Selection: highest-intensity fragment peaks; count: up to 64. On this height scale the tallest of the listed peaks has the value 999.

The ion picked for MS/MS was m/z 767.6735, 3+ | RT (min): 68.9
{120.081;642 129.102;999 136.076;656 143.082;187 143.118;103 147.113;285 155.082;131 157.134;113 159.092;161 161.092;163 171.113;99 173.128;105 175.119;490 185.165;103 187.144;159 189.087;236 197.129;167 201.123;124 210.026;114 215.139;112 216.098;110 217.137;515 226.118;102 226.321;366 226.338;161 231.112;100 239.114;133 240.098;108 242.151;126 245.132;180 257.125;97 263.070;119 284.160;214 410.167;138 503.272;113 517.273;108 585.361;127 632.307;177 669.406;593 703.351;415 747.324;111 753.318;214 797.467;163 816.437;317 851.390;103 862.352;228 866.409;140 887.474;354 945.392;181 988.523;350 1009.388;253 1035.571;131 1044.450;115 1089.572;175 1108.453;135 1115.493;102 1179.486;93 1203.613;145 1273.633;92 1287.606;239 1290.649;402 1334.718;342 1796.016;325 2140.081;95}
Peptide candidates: {"QFYDQALQQAVM(+15.99)DDDANNAK": "99%"}
PTMs: oxidation on M12; Chemical formula: C96H145N27O37S; Theoretical neutral mass: 2300.0015 Da; Mass error: -1.2 ppm; Intensity explained: 31%; Backbone bonds with an ion: 9 of 19; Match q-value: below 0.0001; Precursor neutral mass: 2299.999 Da
What each peak is:
{120.081;642(F immonium) 129.102;999(y1-H2O+) 136.076;656(Y immonium) 143.082;187(unassigned) 143.118;103(unassigned) 147.113;285(y1+) 155.082;131(unassigned) 157.134;113(unassigned) 159.092;161(unassigned) 161.092;163(unassigned) 171.113;99(unassigned) 173.128;105(unassigned) 175.119;490(unassigned) 185.165;103(unassigned) 187.144;159(unassigned) 189.087;236(unassigned) 197.129;167(unassigned) 201.123;124(y2-NH3+) 210.026;114(unassigned) 215.139;112(unassigned) 216.098;110(unassigned) 217.137;515(unassigned) 226.118;102(unassigned) 226.321;366(unassigned) 226.338;161(unassigned) 231.112;100(unassigned) 239.114;133(unassigned) 240.098;108(unassigned) 242.151;126(unassigned) 245.132;180(unassigned) 257.125;97(unassigned) 263.070;119(unassigned) 284.160;214(unassigned) 410.167;138(unassigned) 503.272;113(unassigned) 517.273;108(y5+) 585.361;127(unassigned) 632.307;177(unassigned) 669.406;593(unassigned) 703.351;415(unassigned) 747.324;111(y7+) 753.318;214(b6+) 797.467;163(unassigned) 816.437;317(unassigned) 851.390;103(unassigned) 862.352;228(y8+) 866.409;140(b7+) 887.474;354(unassigned) 945.392;181(y9-CH4SO+) 988.523;350(unassigned) 1009.388;253(y9+) 1035.571;131(unassigned) 1044.450;115(unassigned) 1089.572;175(unassigned) 1108.453;135(y10+) 1115.493;102(y11-CH4SO+) 1179.486;93(y11+) 1203.613;145(unassigned) 1273.633;92(unassigned) 1287.606;239(unassigned) 1290.649;402(unassigned) 1334.718;342(unassigned) 1796.016;325(unassigned) 2140.081;95(unassigned)}

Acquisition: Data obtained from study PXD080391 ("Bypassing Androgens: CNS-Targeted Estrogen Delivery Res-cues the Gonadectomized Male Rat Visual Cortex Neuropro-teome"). Sample source (organism): Rattus norvegicus. The digesting enzyme was trypsin. The instrument used was Orbitrap Exploris 480.